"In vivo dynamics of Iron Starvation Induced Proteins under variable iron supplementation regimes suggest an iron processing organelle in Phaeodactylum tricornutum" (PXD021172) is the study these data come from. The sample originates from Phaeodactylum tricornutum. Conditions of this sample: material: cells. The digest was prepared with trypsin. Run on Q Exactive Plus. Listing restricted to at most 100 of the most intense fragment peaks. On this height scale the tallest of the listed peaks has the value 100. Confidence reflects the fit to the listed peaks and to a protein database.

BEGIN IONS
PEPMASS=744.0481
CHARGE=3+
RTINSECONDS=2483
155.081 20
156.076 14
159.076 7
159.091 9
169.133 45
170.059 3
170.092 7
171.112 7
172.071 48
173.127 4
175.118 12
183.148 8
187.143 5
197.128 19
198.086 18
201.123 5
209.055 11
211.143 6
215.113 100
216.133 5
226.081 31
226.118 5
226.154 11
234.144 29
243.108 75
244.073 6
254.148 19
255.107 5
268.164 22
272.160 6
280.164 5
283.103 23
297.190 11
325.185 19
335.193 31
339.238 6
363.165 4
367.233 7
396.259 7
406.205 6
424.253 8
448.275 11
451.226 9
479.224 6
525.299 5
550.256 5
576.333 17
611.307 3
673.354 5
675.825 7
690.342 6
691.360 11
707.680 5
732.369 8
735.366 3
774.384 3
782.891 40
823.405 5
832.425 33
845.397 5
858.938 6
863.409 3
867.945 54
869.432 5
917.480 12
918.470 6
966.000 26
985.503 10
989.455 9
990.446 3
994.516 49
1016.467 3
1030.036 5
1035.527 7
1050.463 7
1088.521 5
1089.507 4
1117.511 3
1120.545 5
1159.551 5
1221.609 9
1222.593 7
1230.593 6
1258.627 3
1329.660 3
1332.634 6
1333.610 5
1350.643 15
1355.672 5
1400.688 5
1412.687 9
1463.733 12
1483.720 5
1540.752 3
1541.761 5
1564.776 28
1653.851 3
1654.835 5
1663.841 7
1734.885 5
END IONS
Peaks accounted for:
| m/z | ion |
|---|---|
| 234.144 | y_2 |
| 335.193 | y_3 |
| 448.275 | y_4 |
| 576.333 | y_6 |
| 691.360 | y_7 |
| 863.409 | y_9 |
| 1120.545 | y_11 |
| 1221.609 | y_12 |
| 611.307 | y_12++ |
| 1350.643 | y_13 |
| 675.825 | y_13++ |
| 1463.733 | y_14 |
| 732.369 | y_14++ |
| 1564.776 | y_15 |
| 782.891 | y_15++ |
| 1663.841 | y_16 |
| 832.425 | y_16++ |
| 1734.885 | y_17 |
| 867.945 | y_17++ |
| 917.480 | y_18++ |
| 966.000 | y_19++ |
| 994.516 | y_20++ |
| 1030.036 | y_21++ |
| 172.071 | b_1 |
| 243.108 | b_2 |
| 216.133 | y_2-H2O |
| 673.354 | y_7-H2O |
| 845.397 | y_9-H2O |
| 1332.634 | y_13-H2O |
| 1333.610 | y_13-NH3 |
| 774.384 | y_15-NH3++ |
| 858.938 | y_17-H2O++ |
| 985.503 | y_20-H2O++ |
| 226.081 | b_2-NH3 |
| 283.103 | b_3-NH3 |
| 479.224 | b_5-NH3 |
| 550.256 | b_6-NH3 |
| 215.113 | a_2 |
| 155.081 | internal GP |
| 169.133 | internal PV-CO |
| 171.112 | internal VA |
| 173.127 | internal VT-CO |
| 197.128 | internal PV |
| 201.123 | internal VT |
| 226.118 | internal AGP |
| 254.148 | internal GPV |
| 268.164 | internal PVA |
| 272.160 | internal AVT |
| 325.185 | internal AGPV |
| 367.233 | internal PVAV |
Candidate: (cam)-NAGPVAVTIETTRGDDGALTSK
Confidence in the match: 55%
Precursor neutral mass: 2229.122 Da